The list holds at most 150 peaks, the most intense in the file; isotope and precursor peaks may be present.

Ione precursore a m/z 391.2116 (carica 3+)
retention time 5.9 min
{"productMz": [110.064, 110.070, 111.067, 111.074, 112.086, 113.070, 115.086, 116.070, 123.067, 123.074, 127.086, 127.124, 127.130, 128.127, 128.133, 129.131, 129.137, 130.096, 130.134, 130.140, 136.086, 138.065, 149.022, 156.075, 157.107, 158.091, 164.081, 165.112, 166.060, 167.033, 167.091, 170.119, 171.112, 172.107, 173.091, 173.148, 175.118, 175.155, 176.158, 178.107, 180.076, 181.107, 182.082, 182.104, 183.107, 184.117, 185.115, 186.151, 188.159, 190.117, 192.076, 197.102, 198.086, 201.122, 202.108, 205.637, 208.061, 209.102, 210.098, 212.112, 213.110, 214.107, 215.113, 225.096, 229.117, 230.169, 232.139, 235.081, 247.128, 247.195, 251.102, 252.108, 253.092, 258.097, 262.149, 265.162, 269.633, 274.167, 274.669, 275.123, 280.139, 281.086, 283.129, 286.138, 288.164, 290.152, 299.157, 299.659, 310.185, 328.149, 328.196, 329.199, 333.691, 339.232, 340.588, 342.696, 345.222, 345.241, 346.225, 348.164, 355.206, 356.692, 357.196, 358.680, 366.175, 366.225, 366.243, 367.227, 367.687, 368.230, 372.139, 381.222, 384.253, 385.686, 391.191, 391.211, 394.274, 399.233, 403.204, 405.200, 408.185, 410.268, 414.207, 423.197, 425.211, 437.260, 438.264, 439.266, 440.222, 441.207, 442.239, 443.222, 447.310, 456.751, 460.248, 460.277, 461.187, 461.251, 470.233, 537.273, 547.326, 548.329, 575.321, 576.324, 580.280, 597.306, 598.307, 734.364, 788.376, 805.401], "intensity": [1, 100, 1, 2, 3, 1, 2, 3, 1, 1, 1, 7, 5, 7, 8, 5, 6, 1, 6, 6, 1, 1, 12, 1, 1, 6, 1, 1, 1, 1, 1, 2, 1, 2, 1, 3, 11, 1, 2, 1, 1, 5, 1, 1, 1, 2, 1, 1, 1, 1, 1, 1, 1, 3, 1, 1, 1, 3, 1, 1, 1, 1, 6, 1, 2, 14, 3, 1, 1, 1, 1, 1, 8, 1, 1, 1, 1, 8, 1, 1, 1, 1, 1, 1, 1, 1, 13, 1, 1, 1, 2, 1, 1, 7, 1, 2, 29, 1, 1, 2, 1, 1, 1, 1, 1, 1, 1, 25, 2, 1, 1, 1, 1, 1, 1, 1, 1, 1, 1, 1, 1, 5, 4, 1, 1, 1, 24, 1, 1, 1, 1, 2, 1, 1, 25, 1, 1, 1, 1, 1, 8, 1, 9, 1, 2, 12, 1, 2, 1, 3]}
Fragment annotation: {"175.118": "y1 +R", "232.139": "y2 +G", "345.222": "y3 +L", "460.248": "y4 +D", "597.306": "y5 +H", "299.157": "y5(2+)", "734.364": "y6 +H", "367.687": "y6(2+)", "805.401": "y7 +A", "403.204": "y7(2+)", "367.227": "b1 +(+229.16)-H", "184.117": "b1(2+)", "438.264": "b2 +A", "575.321": "b3 +H", "288.164": "b3(2+)", "356.692": "b4(2+) +H", "414.207": "b5(2+) +D", "157.107": "y1-H2O", "158.091": "y1-NH3", "215.113": "y2-NH3", "328.196": "y3-NH3", "442.239": "y4-H2O", "443.222": "y4-NH3", "580.280": "y5-NH3", "290.152": "y5-H2O(2+)", "358.680": "y6-H2O(2+)", "788.376": "y7-NH3", "405.200": "b5-H2O(2+)", "339.232": "a1", "410.268": "a2", "547.326": "a3", "391.211": "precursor(3+)", "171.112": "int. LG", "181.107": "int. AH-CO", "201.122": "int. DL-CO", "209.102": "int. AH", "225.096": "int. HD-CO", "229.117": "int. DL", "247.128": "int. HH-CO", "253.092": "int. HD", "275.123": "int. HH", "286.138": "int. DLG", "366.175": "int. HDL", "423.197": "int. HDLG", "461.187": "int. AHHD", "110.070": "immonium H", "112.086": "immonium R-NH3", "230.169": "intact tag", "127.124": "tag reporter", "127.130": "tag reporter", "128.127": "tag reporter", "128.133": "tag reporter", "129.131": "tag reporter", "129.137": "tag reporter", "130.134": "tag reporter", "130.140": "tag reporter", "111.074": "immonium H+i", "299.659": "y5(2+)+i", "329.199": "y3-NH3+i", "346.225": "y3+i", "357.196": "b4(2+)+i", "368.230": "b1+i", "439.266": "b2+i", "461.251": "y4+i", "548.329": "a3+i", "576.324": "b3+i", "598.307": "y5+i"}
Top candidate: (+229.16)-HAHHDLGR (firm)
Modified residues: a TMT 6/10/11-plex tag on the N-terminus
Elemental formula: C47[13C]4H79N18[15N]O13
Backbone bonds with an ion: 7 of 7
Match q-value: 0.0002
Order taken from the database: none

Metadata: Proteolysis was carried out with trypsin. Acquired with HCD fragmentation.